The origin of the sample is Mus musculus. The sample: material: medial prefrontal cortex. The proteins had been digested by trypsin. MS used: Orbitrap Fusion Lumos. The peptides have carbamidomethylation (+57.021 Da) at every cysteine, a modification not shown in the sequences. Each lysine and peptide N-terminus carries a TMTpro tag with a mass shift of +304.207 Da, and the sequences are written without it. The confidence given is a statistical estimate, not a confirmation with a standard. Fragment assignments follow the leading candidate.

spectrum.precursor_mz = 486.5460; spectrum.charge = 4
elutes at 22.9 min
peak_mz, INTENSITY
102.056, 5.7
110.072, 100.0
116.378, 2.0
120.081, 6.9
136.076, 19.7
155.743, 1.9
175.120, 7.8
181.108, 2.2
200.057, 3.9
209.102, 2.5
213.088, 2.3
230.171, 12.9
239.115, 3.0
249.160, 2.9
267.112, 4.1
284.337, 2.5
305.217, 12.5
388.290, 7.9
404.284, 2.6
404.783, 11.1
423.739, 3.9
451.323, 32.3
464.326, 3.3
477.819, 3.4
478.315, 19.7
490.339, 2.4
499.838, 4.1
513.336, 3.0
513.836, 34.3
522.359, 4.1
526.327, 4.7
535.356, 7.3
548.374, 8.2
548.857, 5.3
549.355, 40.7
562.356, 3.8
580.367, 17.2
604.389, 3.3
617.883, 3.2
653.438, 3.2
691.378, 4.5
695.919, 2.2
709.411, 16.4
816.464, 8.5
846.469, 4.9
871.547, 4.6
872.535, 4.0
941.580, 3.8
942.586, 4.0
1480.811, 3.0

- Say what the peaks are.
  y1: 451.32
y2: 580.37
y3: 709.41
y4: 846.47
y4++: 423.74
b2++: 404.78
b3++: 478.32
b4++: 513.84
b5++: 549.36
b6++: 617.88
y2-H2O: 562.36
HE-CO internal: 239.12
HE internal: 267.11
E immonium: 102.06
H immonium: 110.07
F immonium: 120.08
tag ion: 305.22

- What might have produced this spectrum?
  1. KAFAAHEEK (near certain)